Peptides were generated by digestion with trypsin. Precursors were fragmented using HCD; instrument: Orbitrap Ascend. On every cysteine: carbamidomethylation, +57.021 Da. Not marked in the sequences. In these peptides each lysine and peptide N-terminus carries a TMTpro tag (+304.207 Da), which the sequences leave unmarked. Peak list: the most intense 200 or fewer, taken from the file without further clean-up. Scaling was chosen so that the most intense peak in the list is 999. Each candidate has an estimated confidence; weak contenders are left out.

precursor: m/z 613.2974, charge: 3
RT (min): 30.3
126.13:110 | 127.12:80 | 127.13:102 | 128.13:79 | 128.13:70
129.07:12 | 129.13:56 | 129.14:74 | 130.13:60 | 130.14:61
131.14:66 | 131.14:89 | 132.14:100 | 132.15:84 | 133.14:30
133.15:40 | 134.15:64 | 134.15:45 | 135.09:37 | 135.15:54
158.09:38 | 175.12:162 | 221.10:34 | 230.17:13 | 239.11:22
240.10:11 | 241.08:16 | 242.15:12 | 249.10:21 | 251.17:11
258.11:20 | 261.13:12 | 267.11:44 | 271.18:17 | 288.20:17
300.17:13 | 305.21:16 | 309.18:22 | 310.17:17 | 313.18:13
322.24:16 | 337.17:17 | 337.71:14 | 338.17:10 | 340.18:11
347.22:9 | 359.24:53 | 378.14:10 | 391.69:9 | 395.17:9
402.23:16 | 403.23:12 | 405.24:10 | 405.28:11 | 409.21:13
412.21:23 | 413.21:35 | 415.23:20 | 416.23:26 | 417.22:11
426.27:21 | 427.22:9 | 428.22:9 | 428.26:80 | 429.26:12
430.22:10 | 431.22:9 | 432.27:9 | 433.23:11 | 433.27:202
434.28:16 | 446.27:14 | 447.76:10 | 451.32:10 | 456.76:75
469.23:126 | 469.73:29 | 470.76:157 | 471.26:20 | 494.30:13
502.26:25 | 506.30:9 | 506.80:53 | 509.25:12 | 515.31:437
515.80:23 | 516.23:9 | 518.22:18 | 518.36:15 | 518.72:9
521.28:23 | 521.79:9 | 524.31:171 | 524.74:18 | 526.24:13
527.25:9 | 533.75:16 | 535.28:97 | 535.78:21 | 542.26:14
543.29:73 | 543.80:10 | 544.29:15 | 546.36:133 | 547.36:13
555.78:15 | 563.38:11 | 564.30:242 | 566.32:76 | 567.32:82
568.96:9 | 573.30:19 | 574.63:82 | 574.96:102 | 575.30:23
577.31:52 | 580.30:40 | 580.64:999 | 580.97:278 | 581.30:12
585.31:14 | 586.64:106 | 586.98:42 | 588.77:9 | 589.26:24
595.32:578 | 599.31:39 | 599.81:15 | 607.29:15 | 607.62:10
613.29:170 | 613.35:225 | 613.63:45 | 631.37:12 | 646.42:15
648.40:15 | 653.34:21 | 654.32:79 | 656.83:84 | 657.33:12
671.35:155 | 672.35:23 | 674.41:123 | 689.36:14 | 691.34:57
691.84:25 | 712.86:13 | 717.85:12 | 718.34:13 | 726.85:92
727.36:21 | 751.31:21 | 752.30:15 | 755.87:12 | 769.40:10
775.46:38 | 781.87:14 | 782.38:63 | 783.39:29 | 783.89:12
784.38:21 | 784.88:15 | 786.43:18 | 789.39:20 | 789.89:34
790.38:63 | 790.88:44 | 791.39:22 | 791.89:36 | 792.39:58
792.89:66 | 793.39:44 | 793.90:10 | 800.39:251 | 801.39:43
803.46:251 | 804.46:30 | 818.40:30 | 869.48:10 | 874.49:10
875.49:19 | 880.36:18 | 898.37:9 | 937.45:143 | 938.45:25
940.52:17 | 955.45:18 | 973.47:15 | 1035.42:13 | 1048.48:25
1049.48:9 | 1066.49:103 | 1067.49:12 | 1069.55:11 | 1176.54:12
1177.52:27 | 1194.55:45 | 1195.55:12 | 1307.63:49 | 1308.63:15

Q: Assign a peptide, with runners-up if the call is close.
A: QIQEHEQDS[Phospho]ALR
Estimated probability: 0.99

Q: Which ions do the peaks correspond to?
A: 126.13 tag reporter, 127.12 tag reporter, 127.13 tag reporter, 128.13 tag reporter, 128.13 tag reporter, 129.13 tag reporter, 129.14 tag reporter, 130.13 tag reporter, 130.14 tag reporter, 131.14 tag reporter, 131.14 tag reporter, 132.14 tag reporter, 132.15 tag reporter, 133.14 tag reporter, 133.15 tag reporter, 134.15 tag reporter, 134.15 tag reporter, 135.15 tag reporter, 158.09 y(1)-NH3, 175.12 y(1), 239.11 int(EH-CO), 240.10 int(QE-H2O), 242.15 int(IQ), 249.10 int(EH-H2O), 258.11 int(QE), 267.11 int(EH), 271.18 y(2)-NH3, 288.20 y(2), 305.21 whole tag, 359.24 y(3), 395.17 int(QEH), 405.28 a(1), 428.26 y(4)-H3PO4, 429.26 y(4)-H3PO4 isotope, 433.27 b(1), 434.28 b(1) isotope, 469.23 y(8)-H3PO4 2+, 469.73 y(8)-H3PO4 2+ isotope, 470.76 b(5) 2+, 471.26 b(5) 2+ isotope, 518.22 y(8) 2+, 518.36 a(2), 518.72 y(8) 2+ isotope, 526.24 y(4), 533.75 y(9)-H3PO4 2+, 535.28 b(6) 2+, 535.78 b(6) 2+ isotope, 543.29 y(5)-H3PO4, 544.29 y(5)-H3PO4 isotope, 546.36 b(2), 547.36 b(2) isotope, 580.64 prec-H3PO4 3+, 580.97 prec-H3PO4 3+ isotope, 599.31 b(7) 2+, 599.81 b(7) 2+ isotope, 607.29 prec-H2O 3+, 613.29 prec 3+, 613.63 prec 3+ isotope, 646.42 a(3), 654.32 y(11)-H3PO4 2+, 656.83 b(8) 2+, 657.33 b(8) 2+ isotope, 671.35 y(6)-H3PO4, 672.35 y(6)-H3PO4 isotope, 674.41 b(3), 691.34 b(9)-H3PO4 2+, 691.84 b(9)-H3PO4 2+ isotope, 726.85 b(10)-H3PO4 2+, 727.36 b(10)-H3PO4 2+ isotope, 751.31 y(6)-H2O, 752.30 y(6)-NH3, 775.46 a(4), 786.43 b(4)-NH3, 800.39 y(7)-H3PO4, 801.39 y(7)-H3PO4 isotope, 803.46 b(4), 804.46 b(4) isotope, 880.36 y(7)-H2O, 898.37 y(7), 937.45 y(8)-H3PO4, 938.45 y(8)-H3PO4 isotope, 940.52 b(5), 1035.42 y(8), 1066.49 y(9)-H3PO4, 1067.49 y(9)-H3PO4 isotope, 1069.55 b(6), 1194.55 y(10)-H3PO4, 1195.55 y(10)-H3PO4 isotope, 1307.63 y(11)-H3PO4, 1308.63 y(11)-H3PO4 isotope

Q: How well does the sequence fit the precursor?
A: Calculated m/z: 613.2970; error: +0.6 ppm.